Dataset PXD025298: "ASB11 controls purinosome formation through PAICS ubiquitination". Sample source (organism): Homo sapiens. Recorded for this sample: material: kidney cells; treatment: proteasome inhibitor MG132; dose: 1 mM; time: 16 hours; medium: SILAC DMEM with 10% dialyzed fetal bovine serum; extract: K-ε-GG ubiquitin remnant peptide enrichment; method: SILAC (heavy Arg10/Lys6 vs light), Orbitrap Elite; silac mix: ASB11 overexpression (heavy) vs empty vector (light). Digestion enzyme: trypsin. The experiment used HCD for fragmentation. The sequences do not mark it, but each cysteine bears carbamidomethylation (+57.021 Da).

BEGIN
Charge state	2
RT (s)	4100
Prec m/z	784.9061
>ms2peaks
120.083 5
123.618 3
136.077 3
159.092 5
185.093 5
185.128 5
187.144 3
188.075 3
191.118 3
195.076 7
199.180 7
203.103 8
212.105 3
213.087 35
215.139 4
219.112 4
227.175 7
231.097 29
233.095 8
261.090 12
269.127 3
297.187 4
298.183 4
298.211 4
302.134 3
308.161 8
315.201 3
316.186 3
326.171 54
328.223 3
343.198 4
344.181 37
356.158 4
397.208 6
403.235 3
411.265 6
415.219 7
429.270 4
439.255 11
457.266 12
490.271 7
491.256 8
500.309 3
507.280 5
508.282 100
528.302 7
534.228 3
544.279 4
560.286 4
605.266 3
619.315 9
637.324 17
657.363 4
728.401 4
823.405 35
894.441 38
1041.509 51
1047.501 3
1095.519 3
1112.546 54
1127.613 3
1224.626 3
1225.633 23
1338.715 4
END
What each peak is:
| m/z | ion |
|---|---|
| 297.19 | y3 |
| 508.28 | y5 |
| 637.32 | y6 |
| 823.41 | y7 |
| 894.44 | y8 |
| 1041.51 | y9 |
| 1112.55 | y10 |
| 1225.63 | y11 |
| 1338.72 | y12 |
| 231.10 | b2 |
| 344.18 | b3 |
| 457.27 | b4 |
| 528.30 | b5 |
| 490.27 | y5-H2O |
| 491.26 | y5-NH3 |
| 619.32 | y6-H2O |
| 1095.52 | y10-NH3 |
| 213.09 | b2-H2O |
| 326.17 | b3-H2O |
| 439.26 | b4-H2O |
| 657.36 | b6-H2O |
| 728.40 | b7-H2O |
| 203.10 | a2 |
| 316.19 | a3 |
| 429.27 | a4 |
| 500.31 | a5 |
| 185.13 | internal-IA |
| 187.14 | internal-TI-CO |
| 191.12 | internal-AF-CO |
| 199.18 | internal-II-CO |
| 212.11 | internal-PN |
| 215.14 | internal-TI |
| 219.11 | internal-AF |
| 227.18 | internal-II |
| 269.13 | internal-PNG |
| 298.21 | internal-IIA |
| 328.22 | internal-TII |
| 356.16 | internal-PNGS |
| 403.24 | internal-IAFA |
| 534.23 | internal-FAWE |
| 120.08 | imm F |
| 159.09 | imm W |
Peptide: ETIIAFAWEPNGSK[Label:13C(6)], probability 0.99
Calculated mass: 1567.7978 Da
Mass error: -0.1 ppm
Backbone bonds with an ion: 9 of 13
Protein match: Eukaryotic translation initiation factor 3 subunit B (EIF3B, P55884)
Precursor neutral mass: 1567.798 Da
Order not shown by the fragments: E1-T2, P10-N11, G12-K14